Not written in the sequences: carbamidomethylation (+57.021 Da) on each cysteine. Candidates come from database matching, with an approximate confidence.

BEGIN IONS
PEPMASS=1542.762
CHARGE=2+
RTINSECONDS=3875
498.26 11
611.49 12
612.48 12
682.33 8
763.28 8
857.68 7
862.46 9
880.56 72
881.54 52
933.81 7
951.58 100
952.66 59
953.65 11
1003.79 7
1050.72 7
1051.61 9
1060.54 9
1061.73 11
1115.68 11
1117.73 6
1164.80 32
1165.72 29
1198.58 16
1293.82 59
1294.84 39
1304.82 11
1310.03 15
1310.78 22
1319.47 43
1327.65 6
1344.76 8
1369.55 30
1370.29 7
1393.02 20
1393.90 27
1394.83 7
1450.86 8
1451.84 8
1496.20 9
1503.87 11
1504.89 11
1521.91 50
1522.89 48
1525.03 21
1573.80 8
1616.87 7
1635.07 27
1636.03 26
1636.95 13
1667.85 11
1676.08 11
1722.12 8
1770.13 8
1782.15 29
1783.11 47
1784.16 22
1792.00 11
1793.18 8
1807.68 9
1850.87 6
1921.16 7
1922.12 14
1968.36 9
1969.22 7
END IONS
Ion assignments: 498.26 (y4) | 611.49 (y5 +L) | 682.33 (y6 +A) | 880.56 (y8 +PT) | 951.58 (y9 +A) | 1050.72 (y10 +V) | 1164.80 (y11 +N) | 1293.82 (y12 +E) | 1393.02 (y13 +V) | 1521.91 (y14 +E) | 1635.07 (y15 +I) | 1782.15 (y16 +F) | 1968.36 (y17 +W) | 1369.55 (y25(2+)) | 1060.54 (b10) | 1117.73 (b11 +G) | 1450.86 (b13 +WF) | 1792.00 (b16 +IEV) | 1921.16 (b17 +E) | 933.81 (y9-H2O) | 1503.87 (y14-H2O) | 1504.89 (y14-NH3) | 1616.87 (y15-H2O) | 1061.73 (y19-H2O(2+)) | 1310.03 (y24-H2O(2+)) | 857.68 (b8-NH3) | 881.54 (y8 M+1) | 952.66 (y9 M+1) | 1165.72 (y11 M+1) | 1294.84 (y12 M+1) | 1451.84 (b13 M+1) | 1522.89 (y14 M+1) | 1636.03 (y15 M+1) | 1793.18 (b16 M+1) | 1969.22 (y17 M+1)
Peptide call: YAITPNVDADGWFIEVENVAPTALYTSK (firm)
Modifications: none | Formula: C142H210N32O45 | Theoretical neutral mass: 3083.5128 Da | Intensity explained: 68% | Backbone bonds with an ion: 15 of 27 | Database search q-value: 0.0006 | Measured neutral mass: 3083.509 Da | Residues whose order the peaks leave open: Y1-I3, T4-D10, P21-T22, Y25-K28

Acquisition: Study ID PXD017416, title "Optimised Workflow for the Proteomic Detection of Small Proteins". The sample is from Bacillus subtilis subsp. subtilis str. 168. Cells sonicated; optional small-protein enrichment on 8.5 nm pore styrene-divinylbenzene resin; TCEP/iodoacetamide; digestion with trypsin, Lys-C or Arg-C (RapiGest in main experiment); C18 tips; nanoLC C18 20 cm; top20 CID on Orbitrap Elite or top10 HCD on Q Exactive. Recorded for this sample: strain: 168 trp+; material: cells (intracellular proteins); extract: Lys-C digest; method: LTQ Orbitrap Elite, CID. The digestion used trypsin. The fragmentation method was CID. Fragments were measured at unit resolution, so match them within 0.5 m/z.